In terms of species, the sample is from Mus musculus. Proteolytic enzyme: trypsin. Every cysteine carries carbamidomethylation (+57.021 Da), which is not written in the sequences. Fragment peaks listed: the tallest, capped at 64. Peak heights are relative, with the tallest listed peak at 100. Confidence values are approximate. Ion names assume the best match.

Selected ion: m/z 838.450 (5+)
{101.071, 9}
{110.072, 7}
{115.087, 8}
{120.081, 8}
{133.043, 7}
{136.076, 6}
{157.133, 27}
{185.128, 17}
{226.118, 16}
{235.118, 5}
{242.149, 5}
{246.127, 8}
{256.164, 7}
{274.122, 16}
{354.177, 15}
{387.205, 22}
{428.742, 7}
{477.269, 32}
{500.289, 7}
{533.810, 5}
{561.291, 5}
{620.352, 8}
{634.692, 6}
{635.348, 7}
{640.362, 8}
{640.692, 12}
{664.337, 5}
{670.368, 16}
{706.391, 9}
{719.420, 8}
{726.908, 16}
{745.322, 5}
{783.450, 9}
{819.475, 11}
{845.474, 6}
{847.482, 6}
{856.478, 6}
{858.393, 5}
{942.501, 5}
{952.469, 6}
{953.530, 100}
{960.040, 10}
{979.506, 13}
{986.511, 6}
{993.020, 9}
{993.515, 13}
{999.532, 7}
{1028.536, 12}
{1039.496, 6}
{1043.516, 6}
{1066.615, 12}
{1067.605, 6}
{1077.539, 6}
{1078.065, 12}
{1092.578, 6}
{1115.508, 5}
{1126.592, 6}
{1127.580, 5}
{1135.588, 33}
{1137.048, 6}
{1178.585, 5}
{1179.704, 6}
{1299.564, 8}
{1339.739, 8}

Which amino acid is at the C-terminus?
The residue is arginine (R).

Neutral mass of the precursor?
Multiplying (m/z − 1.00728) by 5 gives a neutral mass of 4187.214 Da.

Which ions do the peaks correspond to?
* 101.071 = imm Q
* 110.072 = imm H
* 120.081 = imm F
* 133.043 = imm C(cam)
* 157.133 = a2
* 185.128 = b2
* 226.118 = internal-PQ
* 235.118 = internal-PH
* 242.149 = internal-LQ
* 246.127 = internal-LC-CO
* 256.164 = b3
* 274.122 = internal-LC
* 354.177 = internal-PQQ
* 387.205 = internal-LCL
* 428.742 = y7(2+)
* 477.269 = y8(2+)
* 500.289 = internal-LLCL
* 533.810 = y9(2+)
* 620.352 = y5
* 635.348 = b6
* 640.362 = y16(3+)
* 640.692 = y16(3+) isotope
* 670.368 = y11(2+)
* 706.391 = b7
* 719.420 = y6
* 726.908 = y12(2+)
* 783.450 = y13(2+)
* 819.475 = b8
* 847.482 = y14(2+)
* 856.478 = y7
* 953.530 = y8
* 960.040 = y16(2+)
* 979.506 = b9
* 993.020 = b19(2+)
* 993.515 = b19(2+) isotope
* 1028.536 = b20(2+)
* 1066.615 = y9
* 1078.065 = b21(2+)
* 1092.578 = b10
* 1126.592 = b22-H2O(2+)
* 1135.588 = b22(2+)
* 1179.704 = y10
* 1339.739 = y11

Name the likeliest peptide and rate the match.
ALALEHALCLTGDGLAHLQAVDPQQLLCLIPHVQVFAR
Reliability: very high, 99%

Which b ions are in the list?
b2, b3, b6, b7, b8, b9, b10, b19, b20, b21 and b22.

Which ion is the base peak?
For m/z 953.530, the assignment is y8: the last 8 residues (PHVQVFAR), charge 1+.

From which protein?
Endoplasmic reticulum transmembrane helix translocase (Atp13a1, Q9EPE9), residues 799 to 836; it is shared, with other genes numbering 1.